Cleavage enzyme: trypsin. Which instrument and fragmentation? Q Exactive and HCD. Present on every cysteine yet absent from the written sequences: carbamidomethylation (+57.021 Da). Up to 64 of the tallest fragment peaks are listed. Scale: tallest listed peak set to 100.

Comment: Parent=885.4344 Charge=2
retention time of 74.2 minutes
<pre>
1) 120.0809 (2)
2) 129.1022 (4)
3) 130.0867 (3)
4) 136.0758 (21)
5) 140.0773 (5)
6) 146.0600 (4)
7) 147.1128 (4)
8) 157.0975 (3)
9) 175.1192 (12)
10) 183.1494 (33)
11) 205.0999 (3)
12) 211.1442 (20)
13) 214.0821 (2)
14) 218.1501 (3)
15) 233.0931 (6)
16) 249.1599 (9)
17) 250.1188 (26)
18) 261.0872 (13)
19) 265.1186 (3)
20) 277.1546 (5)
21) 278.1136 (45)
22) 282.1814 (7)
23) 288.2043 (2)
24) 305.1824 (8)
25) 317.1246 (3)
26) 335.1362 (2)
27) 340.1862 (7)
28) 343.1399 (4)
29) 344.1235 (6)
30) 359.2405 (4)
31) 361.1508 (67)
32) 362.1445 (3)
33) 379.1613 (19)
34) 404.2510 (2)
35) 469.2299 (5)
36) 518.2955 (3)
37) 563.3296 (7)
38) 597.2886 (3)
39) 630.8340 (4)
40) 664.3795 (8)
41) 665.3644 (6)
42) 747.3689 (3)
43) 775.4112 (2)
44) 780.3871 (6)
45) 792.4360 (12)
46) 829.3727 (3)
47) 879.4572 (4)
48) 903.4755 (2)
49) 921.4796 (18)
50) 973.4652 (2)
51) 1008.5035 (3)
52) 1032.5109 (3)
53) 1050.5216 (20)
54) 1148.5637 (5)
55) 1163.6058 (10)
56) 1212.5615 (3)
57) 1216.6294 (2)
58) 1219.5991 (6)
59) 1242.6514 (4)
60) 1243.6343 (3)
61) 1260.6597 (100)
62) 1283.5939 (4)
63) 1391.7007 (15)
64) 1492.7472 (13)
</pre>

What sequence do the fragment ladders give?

A neutral mass of 1768.854 Da follows from the precursor at m/z 885.4344 with charge 2+.

y-ion series, C-terminus onward, starting at 19.018 (water plus a proton):
y1 175.1192: +156.1014 = R
y2 288.2043: +113.0851 = L/I
y3 359.2405: +71.0362 = A
y5 563.3296: +204.0891 = tentatively F + G, order unknown
y6 664.3795: +101.0499 = T
y7 792.4360: +128.0565 = Q
y8 921.4796: +129.0436 = E
y9 1050.5216: +129.0420 = E
y10 1163.6058: +113.0842 = L/I
y11 1260.6597: +97.0539 = P
y12 1391.7007: +131.0410 = M
y13 1492.7472: +101.0465 = T
Step from the last y ion to MH+: 277.11 = tentatively N + Y, order unknown

b series, read from the N-terminus, starting from a proton (1.007):
b2 278.1136: +277.1063 = tentatively N + Y, order unknown
b3 379.1613: +101.0477 = T

Sequence with mass gaps: <277.1063>TMPLEEQT<204.0891>ALR. Read L as L or I.

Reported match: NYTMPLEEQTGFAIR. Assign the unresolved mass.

- NY: calculated 277.106, observed 277.1063
- GF: calculated 204.090, observed 204.0891
Whole peptide: calculated 1768.845 Da, measured 1768.854.

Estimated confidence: 0.99
Interpreted peaks: {"1260.6597": "y11", "361.1508": "b3-H2O", "278.1136": "b2", "183.1494": "int PL-CO", "250.1188": "a2", "136.0758": "imm. Y", "211.1442": "int PL", "1050.5216": "y9", "379.1613": "b3", "921.4796": "y8", "1391.7007": "y12", "1492.7472": "y13", "261.0872": "b2-NH3", "792.4360": "y7", "175.1192": "y1", "1163.6058": "y10", "664.3795": "y6", "563.3296": "y5", "340.1862": "int PLE", "469.2299": "int PLEE", "630.8340": "y11 2+", "1242.6514": "y11-H2O", "359.2405": "y3", "1243.6343": "y11-NH3", "1032.5109": "y9-H2O", "265.1186": "int YT", "597.2886": "int PLEEQ", "903.4755": "y8-H2O", "775.4112": "y7-NH3", "288.2043": "y2", "120.0809": "imm. F"}